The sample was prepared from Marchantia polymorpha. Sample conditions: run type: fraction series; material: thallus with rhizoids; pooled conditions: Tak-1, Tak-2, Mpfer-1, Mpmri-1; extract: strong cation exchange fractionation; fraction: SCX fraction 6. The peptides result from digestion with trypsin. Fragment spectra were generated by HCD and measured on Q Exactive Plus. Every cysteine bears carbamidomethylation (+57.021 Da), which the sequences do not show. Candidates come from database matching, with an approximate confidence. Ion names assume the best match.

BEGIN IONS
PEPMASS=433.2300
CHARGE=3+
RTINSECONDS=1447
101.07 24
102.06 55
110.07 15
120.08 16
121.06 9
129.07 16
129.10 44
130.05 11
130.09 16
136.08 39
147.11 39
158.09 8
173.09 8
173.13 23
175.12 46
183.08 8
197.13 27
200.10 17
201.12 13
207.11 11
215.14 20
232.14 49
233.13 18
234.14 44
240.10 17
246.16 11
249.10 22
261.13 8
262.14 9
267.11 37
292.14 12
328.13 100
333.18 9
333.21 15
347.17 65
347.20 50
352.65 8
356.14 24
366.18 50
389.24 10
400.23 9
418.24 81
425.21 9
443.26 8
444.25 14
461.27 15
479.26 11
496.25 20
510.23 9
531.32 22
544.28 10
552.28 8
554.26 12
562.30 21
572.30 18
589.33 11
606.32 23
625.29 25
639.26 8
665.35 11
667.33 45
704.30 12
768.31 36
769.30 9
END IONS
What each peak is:
147.11 y1
234.14 y2
333.21 y3
461.27 y4
589.33 y5
267.11 b2
366.18 b3
479.26 b4
129.10 y1-H2O
130.09 y1-NH3
443.26 y4-H2O
444.25 y4-NH3
572.30 y5-NH3
249.10 b2-H2O
562.30 b5-H2O
102.06 a1
101.07 imm Q
110.07 imm H
Suggested sequence: EHVLTEQQVSK
Confidence in the match: 0.99
Mods: none; Error: +0.6 ppm; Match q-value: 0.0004; Species: Marchantia polymorpha; Precursor neutral mass: 1296.668 Da
Likely co-fragmented peptide: M[Oxidation]AHPEGELATAR/3 at m/z 433.54, with y1 175.12, y2 246.16, y3 347.20, b3 356.14, y4 418.24, y5 531.32, b6 639.26